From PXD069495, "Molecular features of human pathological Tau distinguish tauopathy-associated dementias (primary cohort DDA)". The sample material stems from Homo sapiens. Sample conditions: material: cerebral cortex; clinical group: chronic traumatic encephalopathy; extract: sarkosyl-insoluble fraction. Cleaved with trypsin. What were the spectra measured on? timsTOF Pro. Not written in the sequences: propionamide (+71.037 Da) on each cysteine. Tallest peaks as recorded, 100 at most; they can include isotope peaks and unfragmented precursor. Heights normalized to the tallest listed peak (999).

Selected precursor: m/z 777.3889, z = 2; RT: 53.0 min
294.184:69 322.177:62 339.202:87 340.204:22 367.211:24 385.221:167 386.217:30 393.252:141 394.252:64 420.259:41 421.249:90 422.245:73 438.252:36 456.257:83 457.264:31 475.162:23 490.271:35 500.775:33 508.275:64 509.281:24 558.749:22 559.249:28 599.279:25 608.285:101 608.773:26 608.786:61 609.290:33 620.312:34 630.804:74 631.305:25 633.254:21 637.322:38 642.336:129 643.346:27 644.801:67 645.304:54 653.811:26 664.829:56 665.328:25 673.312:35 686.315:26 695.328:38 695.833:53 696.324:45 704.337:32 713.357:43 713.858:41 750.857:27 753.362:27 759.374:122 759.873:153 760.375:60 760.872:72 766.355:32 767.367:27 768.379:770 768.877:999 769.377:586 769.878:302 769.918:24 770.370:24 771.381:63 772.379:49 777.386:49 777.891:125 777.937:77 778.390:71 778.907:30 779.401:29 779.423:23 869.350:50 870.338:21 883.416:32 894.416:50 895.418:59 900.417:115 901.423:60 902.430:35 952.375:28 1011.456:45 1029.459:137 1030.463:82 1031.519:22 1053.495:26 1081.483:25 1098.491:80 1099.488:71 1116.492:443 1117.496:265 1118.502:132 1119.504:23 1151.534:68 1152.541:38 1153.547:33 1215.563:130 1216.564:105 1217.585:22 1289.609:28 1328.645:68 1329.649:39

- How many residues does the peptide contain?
  A total of 13 residues.

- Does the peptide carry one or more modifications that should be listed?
  No.

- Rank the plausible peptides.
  {"QPIVSEEEWAHTK": 0.99}

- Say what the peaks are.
  m/z 768.877: precursor-NH3++
m/z 768.379: precursor-H2O++
m/z 769.377: precursor-NH3++ 13C
m/z 1116.492: y9
m/z 769.878: precursor-NH3++ 13C2
m/z 1117.496: y9 13C
m/z 385.221: y3
m/z 1029.459: y8
m/z 1118.502: y9 13C2
m/z 1215.563: y10
m/z 642.336: y5
m/z 900.417: y7
m/z 1216.564: y10 13C
m/z 608.285: y10++
m/z 421.249: b4-NH3
m/z 339.202: b3
m/z 456.257: y4
m/z 1030.463: y8 13C
m/z 1098.491: b9
m/z 1099.488: b9 13C
m/z 1151.534: b10-H2O
m/z 1328.645: y11
m/z 644.801: b11-H2O++
m/z 508.275: b5-NH3
m/z 771.381: y6
m/z 322.177: b3-NH3
m/z 608.786: y10++ 13C
m/z 901.423: y7 13C
m/z 895.418: b8-NH3
m/z 664.829: y11++
m/z 645.304: b11-H2O++ 13C
m/z 695.833: b12-H2O++ 13C
m/z 894.416: b8-H2O
m/z 777.386: precursor++
m/z 772.379: y6 13C
m/z 1011.456: y8-H2O
m/z 713.357: y12++
m/z 713.858: y12++ 13C
m/z 420.259: b4-H2O
m/z 1329.649: y11 13C
m/z 1152.541: b10-H2O 13C
m/z 695.328: b12-H2O++
m/z 637.322: b6-NH3
m/z 438.252: y4-H2O
m/z 902.430: y7 13C2
m/z 1153.547: b10-H2O 13C2
m/z 609.290: y10++ 13C2
m/z 766.355: b7-NH3
m/z 704.337: b12++
m/z 457.264: y4 13C
m/z 559.249: y9++ 13C
m/z 753.362: y6-H2O
m/z 643.346: y5 13C
m/z 653.811: b11++
m/z 665.328: y11++ 13C
m/z 599.279: y10-H2O++
m/z 1081.483: b9-NH3
m/z 509.281: b5-NH3 13C
m/z 367.211: y3-H2O
m/z 1119.504: y9 13C3
m/z 340.204: b3 13C
m/z 558.749: y9++

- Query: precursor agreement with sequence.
  The theoretical value, m/z 777.3834, yields a relative error of +7.1 ppm.

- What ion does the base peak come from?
  m/z 768.877, ion precursor-NH3++, the whole peptide after loss of ammonia.

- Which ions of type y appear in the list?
  y3, y4, y5, y6, y7, y8, y9, y10, y11 and y12.

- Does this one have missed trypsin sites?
  No.